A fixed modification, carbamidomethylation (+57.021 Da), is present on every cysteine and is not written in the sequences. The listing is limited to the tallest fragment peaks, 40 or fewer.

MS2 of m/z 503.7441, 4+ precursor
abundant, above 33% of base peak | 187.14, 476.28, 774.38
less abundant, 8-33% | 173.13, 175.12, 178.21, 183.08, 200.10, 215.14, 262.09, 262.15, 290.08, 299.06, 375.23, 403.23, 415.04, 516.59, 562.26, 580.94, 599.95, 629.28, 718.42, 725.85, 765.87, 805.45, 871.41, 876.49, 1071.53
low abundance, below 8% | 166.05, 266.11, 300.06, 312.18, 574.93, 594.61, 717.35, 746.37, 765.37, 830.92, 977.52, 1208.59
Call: TLCECK[GG]ETASK[GG]TLSR
Confidence in the match: probable
PTMs: a diglycine remnant of ubiquitin on K6 and a diglycine remnant of ubiquitin on K11 | Molecular formula: C79H138N26O31S2 | Source protein: E3 ubiquitin-protein ligase RNF213 (RNF213, Q63HN8) | Location: 3977-3991 | Taxon: Homo sapiens | Observed mass: 2010.947 Da
Matched peaks:
y1 175.12
y2 262.15
y3 375.23
y4 476.28
y5 718.42
y6 805.45
y6^2+ 403.23
y7 876.49
y13^3+ 599.95
b2 215.14
y11-17^2+ 746.37
a2 187.14
int(CE-28) 262.09
int(CE) 290.08

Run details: Organism of origin: Homo sapiens. The sample: strain: HEK293T; material: cells; genotype: mysterin RING finger mutant (H4014N) overexpression; extract: K-ε-GG ubiquitin remnant peptide enrichment. Enzyme used for proteolysis: trypsin. Peptides were fragmented with HCD and the spectra were recorded on Orbitrap Fusion Lumos.